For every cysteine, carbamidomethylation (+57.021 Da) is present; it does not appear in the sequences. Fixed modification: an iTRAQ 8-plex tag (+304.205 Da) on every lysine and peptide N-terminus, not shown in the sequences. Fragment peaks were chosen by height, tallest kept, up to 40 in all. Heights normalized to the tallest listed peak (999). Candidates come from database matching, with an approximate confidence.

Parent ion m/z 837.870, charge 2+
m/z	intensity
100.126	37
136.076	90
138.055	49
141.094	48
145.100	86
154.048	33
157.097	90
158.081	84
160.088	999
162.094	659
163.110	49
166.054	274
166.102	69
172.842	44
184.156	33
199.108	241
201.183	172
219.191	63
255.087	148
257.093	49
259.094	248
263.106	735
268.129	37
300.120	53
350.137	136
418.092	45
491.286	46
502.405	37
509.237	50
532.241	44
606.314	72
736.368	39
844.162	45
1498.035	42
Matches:
  WDNNYGDGVSPM(+15.99)	moderate, 65%
  anything else	very low, 35%
Observed mass: 1673.725 Da
Assigned peaks:
mz,ion
136.076,immonium Y
166.054,y1
199.108,y2-CH4SO
263.106,y2
350.137,y3
491.286,b1
606.314,b2

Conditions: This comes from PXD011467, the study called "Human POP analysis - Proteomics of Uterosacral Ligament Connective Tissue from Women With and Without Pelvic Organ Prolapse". This sample is of Homo sapiens origin. The sample: material: uterosacral ligament connective tissue. Proteolysis was carried out with trypsin. The peptides were measured on Q Exactive.